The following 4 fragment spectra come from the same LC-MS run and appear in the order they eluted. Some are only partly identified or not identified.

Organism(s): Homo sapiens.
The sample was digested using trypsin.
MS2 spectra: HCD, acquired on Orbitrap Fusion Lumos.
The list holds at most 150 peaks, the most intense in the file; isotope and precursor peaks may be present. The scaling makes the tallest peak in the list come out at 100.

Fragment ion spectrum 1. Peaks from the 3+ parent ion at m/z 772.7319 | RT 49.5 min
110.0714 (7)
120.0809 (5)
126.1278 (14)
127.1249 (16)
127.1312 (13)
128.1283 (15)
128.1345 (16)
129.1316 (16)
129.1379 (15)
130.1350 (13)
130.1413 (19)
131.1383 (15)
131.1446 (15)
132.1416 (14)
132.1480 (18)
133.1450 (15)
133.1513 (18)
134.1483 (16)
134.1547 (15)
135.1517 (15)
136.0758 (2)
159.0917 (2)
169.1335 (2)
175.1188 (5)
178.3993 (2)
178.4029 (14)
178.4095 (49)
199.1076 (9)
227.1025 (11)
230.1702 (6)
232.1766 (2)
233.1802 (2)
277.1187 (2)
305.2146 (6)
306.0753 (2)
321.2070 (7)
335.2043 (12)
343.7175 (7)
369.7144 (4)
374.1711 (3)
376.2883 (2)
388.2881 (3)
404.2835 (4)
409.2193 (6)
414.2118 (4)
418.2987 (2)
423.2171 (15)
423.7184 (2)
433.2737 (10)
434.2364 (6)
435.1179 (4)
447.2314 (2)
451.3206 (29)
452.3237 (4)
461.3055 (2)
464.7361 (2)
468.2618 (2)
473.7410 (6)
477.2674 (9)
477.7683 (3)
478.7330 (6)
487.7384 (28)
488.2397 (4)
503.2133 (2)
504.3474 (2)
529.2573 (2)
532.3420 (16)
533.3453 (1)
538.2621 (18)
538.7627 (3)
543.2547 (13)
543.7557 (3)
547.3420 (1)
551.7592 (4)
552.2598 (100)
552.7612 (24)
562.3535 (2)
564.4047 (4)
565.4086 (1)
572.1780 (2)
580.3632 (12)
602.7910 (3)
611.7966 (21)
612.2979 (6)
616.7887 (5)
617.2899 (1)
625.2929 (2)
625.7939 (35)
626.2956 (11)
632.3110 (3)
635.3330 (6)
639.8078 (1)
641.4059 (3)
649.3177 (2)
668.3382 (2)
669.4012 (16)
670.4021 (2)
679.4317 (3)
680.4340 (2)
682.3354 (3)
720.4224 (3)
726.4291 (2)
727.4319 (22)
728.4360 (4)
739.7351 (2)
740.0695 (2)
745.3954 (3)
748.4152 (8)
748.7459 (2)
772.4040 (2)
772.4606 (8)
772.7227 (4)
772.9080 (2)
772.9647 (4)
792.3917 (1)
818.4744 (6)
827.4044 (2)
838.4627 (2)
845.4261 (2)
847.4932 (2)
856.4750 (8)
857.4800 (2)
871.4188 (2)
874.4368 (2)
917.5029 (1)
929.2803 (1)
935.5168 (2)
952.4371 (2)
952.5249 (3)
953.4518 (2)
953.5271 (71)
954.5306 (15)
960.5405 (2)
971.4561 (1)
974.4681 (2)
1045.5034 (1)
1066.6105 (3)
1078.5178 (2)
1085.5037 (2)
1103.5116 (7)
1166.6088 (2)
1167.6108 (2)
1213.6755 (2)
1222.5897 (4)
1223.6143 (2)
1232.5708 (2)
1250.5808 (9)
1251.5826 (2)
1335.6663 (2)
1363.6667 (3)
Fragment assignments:
110.0714 immonium H
120.0809 immonium F
126.1278 tag reporter
127.1249 tag reporter
127.1312 tag reporter
128.1283 tag reporter
128.1345 tag reporter
129.1316 tag reporter
129.1379 tag reporter
130.1350 tag reporter
130.1413 tag reporter
131.1383 tag reporter
131.1446 tag reporter
132.1416 tag reporter
132.1480 tag reporter
133.1450 tag reporter
133.1513 tag reporter
134.1483 tag reporter
134.1547 tag reporter
135.1517 tag reporter
199.1076 internal PE-CO
227.1025 internal PE
277.1187 internal EF
305.2146 intact tag
374.1711 internal PEF
414.2118 b4-H2O²⁺
423.2171 b4²⁺
423.7184 b4²⁺ M+1
433.2737 b1
451.3206 y1
452.3237 y1 M+1
468.2618 y5-H2O²⁺
477.2674 y5²⁺
477.7683 y5²⁺ M+1
478.7330 b5-H2O²⁺
487.7384 b5²⁺
488.2397 b5²⁺ M+1
503.2133 internal PEFE
504.3474 a2
532.3420 b2
533.3453 b2 M+1
543.2547 b6-H2O²⁺
543.7557 b6-H2O²⁺ M+1
552.2598 b6²⁺
552.7612 b6²⁺ M+1
562.3535 y2-H2O
572.1780 internal H[Oxidation]C[Carbamidomethyl]EE
580.3632 y2
616.7887 b7-H2O²⁺
617.2899 b7-H2O²⁺ M+1
625.7939 b7²⁺
626.2956 b7²⁺ M+1
682.3354 b8²⁺
727.4319 y3
728.4360 y3 M+1
838.4627 y4-H2O
845.4261 b4
856.4750 y4
857.4800 y4 M+1
935.5168 y5-H2O
953.5271 y5
954.5306 y5 M+1
974.4681 b5
1066.6105 y6
1085.5037 b6-H2O
1103.5116 b6
1213.6755 y7
1222.5897 a7
1232.5708 b7-H2O
1250.5808 b7
1251.5826 b7 M+1
1335.6663 a8
1363.6667 b8
Rank 1: [TMTpro]-QVH[Oxidation]C[Carbamidomethyl]EEFIPEFEK[TMTpro]
Match confidence: 65%
Other contenders: nothing close

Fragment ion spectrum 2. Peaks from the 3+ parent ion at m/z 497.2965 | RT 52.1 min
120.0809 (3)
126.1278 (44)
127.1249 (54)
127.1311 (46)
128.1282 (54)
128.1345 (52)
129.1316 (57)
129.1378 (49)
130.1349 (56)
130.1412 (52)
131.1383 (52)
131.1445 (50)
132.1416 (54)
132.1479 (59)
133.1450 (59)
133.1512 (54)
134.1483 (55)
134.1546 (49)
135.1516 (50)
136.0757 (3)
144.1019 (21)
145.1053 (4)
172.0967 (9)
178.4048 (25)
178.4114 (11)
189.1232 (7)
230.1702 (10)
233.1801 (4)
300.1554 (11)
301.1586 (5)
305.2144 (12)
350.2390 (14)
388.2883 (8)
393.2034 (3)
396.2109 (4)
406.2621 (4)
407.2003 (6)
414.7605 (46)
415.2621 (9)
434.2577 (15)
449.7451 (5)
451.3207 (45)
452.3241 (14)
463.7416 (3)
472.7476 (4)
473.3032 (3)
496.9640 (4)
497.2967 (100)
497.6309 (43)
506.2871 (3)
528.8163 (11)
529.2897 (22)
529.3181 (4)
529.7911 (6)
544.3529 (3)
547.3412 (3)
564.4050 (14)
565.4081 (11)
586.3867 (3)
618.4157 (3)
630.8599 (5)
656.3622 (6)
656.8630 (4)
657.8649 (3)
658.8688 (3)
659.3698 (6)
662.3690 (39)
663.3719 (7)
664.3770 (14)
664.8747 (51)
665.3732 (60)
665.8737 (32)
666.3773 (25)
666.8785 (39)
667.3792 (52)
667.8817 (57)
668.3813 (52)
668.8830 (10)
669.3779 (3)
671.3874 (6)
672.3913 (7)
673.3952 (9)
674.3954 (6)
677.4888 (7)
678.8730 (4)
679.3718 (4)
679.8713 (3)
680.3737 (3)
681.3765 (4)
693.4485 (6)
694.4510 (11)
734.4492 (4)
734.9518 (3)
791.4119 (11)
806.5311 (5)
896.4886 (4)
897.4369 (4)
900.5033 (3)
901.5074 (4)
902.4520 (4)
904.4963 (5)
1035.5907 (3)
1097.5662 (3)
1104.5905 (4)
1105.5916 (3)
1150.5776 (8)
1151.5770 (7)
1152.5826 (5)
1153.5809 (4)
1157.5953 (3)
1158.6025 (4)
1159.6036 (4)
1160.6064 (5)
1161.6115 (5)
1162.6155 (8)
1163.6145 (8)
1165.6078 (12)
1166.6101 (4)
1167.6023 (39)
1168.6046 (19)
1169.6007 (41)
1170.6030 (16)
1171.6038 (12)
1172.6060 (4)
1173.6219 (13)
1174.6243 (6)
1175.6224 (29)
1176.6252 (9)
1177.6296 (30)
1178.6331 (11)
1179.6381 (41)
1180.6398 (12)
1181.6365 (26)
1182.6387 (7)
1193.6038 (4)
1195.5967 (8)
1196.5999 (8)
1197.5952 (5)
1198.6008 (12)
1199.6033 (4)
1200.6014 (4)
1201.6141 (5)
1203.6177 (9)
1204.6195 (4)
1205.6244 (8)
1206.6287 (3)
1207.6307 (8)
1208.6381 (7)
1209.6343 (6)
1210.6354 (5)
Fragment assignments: none made
Rank 1: not identified

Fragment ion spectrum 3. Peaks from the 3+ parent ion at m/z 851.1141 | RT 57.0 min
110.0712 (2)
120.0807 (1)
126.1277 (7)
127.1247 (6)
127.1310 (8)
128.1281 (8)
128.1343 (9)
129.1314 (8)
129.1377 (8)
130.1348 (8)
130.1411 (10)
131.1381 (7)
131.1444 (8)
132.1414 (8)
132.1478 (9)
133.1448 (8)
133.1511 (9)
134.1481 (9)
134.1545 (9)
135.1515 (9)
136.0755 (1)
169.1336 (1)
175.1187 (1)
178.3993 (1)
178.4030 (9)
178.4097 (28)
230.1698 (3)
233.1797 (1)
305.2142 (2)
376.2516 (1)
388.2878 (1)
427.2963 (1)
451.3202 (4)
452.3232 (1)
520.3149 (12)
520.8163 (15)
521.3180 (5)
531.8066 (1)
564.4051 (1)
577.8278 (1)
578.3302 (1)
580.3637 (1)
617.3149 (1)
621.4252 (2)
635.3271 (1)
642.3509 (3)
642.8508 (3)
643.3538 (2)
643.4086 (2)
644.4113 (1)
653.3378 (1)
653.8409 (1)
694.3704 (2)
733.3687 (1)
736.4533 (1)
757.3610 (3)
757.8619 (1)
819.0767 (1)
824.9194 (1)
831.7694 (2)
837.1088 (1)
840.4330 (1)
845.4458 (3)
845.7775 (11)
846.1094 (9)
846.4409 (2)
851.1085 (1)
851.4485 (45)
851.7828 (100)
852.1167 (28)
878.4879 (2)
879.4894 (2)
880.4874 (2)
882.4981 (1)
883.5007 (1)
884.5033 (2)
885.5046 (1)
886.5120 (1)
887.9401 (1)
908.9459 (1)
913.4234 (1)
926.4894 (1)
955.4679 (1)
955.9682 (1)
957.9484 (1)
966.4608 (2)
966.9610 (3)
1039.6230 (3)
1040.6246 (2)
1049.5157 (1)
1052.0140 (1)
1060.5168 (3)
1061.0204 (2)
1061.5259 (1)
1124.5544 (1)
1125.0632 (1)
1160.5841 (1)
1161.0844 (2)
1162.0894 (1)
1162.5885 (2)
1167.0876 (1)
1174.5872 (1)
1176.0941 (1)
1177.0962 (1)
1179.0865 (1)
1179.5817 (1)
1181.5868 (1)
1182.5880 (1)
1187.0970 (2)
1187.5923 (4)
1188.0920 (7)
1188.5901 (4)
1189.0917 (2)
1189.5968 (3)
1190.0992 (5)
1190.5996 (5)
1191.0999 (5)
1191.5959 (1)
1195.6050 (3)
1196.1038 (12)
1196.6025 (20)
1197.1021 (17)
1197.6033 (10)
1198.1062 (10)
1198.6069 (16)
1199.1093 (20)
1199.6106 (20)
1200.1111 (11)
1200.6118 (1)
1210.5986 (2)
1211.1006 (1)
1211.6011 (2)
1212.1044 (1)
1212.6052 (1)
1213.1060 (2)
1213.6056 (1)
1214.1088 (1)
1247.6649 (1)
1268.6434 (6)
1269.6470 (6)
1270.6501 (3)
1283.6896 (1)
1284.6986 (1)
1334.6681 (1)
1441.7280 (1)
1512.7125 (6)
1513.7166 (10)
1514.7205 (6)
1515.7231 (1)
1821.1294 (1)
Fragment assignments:
120.0807 immonium F
126.1277 tag reporter
127.1247 tag reporter
127.1310 tag reporter
128.1281 tag reporter
128.1343 tag reporter
129.1314 tag reporter
129.1377 tag reporter
130.1348 tag reporter
130.1411 tag reporter
131.1381 tag reporter
131.1444 tag reporter
132.1414 tag reporter
132.1478 tag reporter
133.1448 tag reporter
133.1511 tag reporter
134.1481 tag reporter
134.1545 tag reporter
135.1515 tag reporter
305.2142 intact tag
376.2516 b1
451.3202 y1
452.3232 y1 M+1
520.3149 y6²⁺
520.8163 y6²⁺ M+1
521.3180 y6²⁺ M+2
564.4051 y2
577.8278 y7²⁺
578.3302 y7²⁺ M+1
621.4252 y3
642.3509 y8²⁺
642.8508 y8²⁺ M+1
643.3538 y8²⁺ M+2
736.4533 y4
845.4458 p-NH3³⁺
851.1085 p³⁺
926.4894 b6
1039.6230 y6
1040.6246 y6 M+1
1268.6434 b9
1269.6470 b9 M+1
1270.6501 b9 M+2
1283.6896 y8
1284.6986 y8 M+1
1512.7125 b11
1513.7166 b11 M+1
1514.7205 b11 M+2
1515.7231 b11 M+3
Rank 1: [TMTpro]-AGTQIENIDEDFRDGLK[TMTpro], carrying a sodium ion in place of a proton (+21.982 Da) at an undetermined site
Match confidence: 90%
Other contenders: nothing close

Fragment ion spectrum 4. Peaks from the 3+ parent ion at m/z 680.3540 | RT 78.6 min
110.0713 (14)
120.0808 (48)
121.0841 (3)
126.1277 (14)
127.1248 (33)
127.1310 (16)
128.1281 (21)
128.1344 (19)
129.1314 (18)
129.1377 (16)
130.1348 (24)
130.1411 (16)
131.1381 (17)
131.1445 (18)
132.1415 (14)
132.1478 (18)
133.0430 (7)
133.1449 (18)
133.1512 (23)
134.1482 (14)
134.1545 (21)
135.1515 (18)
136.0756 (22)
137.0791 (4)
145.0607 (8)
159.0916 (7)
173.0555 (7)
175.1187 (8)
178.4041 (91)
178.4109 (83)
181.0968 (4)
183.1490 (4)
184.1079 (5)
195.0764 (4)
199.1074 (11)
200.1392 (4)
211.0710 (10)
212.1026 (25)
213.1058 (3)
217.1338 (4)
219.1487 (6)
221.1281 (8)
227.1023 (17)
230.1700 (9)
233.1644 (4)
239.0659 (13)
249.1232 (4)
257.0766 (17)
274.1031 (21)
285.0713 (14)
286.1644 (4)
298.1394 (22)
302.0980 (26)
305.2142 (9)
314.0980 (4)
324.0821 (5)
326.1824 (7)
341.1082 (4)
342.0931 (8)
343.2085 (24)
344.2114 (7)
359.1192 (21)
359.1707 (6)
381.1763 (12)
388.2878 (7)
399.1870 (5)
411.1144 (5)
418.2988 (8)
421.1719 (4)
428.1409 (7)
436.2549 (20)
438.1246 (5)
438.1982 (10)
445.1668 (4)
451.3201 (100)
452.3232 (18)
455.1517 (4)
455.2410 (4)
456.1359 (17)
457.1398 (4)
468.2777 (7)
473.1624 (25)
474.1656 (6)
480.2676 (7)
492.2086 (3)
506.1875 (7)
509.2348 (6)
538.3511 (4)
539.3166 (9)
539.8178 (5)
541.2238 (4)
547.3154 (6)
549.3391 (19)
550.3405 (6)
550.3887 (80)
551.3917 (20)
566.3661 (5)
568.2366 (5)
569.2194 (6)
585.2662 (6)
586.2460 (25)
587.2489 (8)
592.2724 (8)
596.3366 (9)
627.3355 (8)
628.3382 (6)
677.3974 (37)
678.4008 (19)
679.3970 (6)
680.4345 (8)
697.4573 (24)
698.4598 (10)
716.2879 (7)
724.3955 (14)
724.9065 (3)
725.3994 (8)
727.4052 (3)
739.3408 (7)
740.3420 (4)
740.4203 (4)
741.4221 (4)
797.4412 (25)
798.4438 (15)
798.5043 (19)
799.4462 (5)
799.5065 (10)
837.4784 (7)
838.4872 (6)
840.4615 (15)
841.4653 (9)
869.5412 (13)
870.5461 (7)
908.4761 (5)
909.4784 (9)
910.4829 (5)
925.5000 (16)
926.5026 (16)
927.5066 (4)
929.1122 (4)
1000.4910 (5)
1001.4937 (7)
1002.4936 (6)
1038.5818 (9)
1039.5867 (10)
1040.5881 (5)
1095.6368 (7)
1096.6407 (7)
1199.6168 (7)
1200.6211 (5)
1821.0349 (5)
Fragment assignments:
110.0713 immonium H
120.0808 immonium F
121.0841 immonium F M+1
126.1277 tag reporter
127.1248 tag reporter
127.1310 tag reporter
128.1281 tag reporter
128.1344 tag reporter
129.1314 tag reporter
129.1377 tag reporter
130.1348 tag reporter
130.1411 tag reporter
131.1381 tag reporter
131.1445 tag reporter
132.1415 tag reporter
132.1478 tag reporter
133.0430 immonium C(cam)
133.1449 tag reporter
133.1512 tag reporter
134.1482 tag reporter
134.1545 tag reporter
135.1515 tag reporter
136.0756 immonium Y
137.0791 immonium Y M+1
175.1187 y1
305.2142 intact tag
326.1824 y3-NH3
343.2085 y3
344.2114 y3 M+1
436.2549 b1
455.2410 internal GLFH
480.2676 y4
549.3391 b2
550.3405 b2 M+1
627.3355 y5
628.3382 y5 M+1
677.3974 b3
678.4008 b3 M+1
740.4203 y6
741.4221 y6 M+1
797.4412 y7
798.4438 y7 M+1
799.4462 y7 M+2
840.4615 b4
841.4653 b4 M+1
908.4761 y8-NH3
909.4784 y8-NH3 M+1
910.4829 y8-NH3 M+2
925.5000 y8
926.5026 y8 M+1
927.5066 y8 M+2
1000.4910 b5
1001.4937 b5 M+1
1002.4936 b5 M+2
1038.5818 y9
1039.5867 y9 M+1
1040.5881 y9 M+2
Rank 1: [TMTpro]-MLQYC[Carbamidomethyl]LQGLFHPAR selected as M+1
Match confidence: 85%
Other contenders: nothing close
Share of listed intensity explained: 41%